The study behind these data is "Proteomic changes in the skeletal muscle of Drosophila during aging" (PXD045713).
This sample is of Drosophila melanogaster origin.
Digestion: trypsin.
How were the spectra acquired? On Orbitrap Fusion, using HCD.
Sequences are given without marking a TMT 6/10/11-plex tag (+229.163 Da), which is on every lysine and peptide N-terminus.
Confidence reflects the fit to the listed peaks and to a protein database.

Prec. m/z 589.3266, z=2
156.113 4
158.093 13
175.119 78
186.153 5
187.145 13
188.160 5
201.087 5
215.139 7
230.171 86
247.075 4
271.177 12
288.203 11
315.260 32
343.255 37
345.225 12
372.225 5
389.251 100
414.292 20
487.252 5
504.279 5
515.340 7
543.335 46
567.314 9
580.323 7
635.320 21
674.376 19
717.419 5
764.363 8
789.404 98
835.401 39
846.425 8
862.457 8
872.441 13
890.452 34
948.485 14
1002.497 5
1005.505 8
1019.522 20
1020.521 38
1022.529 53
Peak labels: 175.119 [y1]; 288.203 [y2]; 389.251 [y3]; 504.279 [y4]; 635.320 [y5]; 764.363 [y6]; 835.401 [y7]; 343.255 [b1]; 414.292 [b2]; 543.335 [b3]; 674.376 [b4]; 789.404 [b5]; 890.452 [b6]; 158.093 [y1-NH3]; 271.177 [y2-NH3]; 372.225 [y3-NH3]; 487.252 [y4-NH3]; 872.441 [b6-H2O]; 315.260 [a1]; 515.340 [a3]; 862.457 [a6]; 580.323 [prec-H2O++]; 187.145 [int TI-CO]; 201.087 [int AE]; 215.139 [int TI]; 247.075 [int MD]; 230.171 [cleaved tag]
Candidates, best first:
1) IAEMDTIR, 99%
Molecular formula: C47[13C]4H89N12[15N]O16S
Calculated mass: 1176.6375 Da
Intensity explained: 80%
Bonds covered: 7 of 7
Protein: Uncharacterized protein, isoform D (Dmel\CG18304, M9PCE3)
Protein positions: 1190-1197
Protein's organism: Drosophila melanogaster
Precursor neutral mass: 1176.639 Da
Stretches of unproven order: none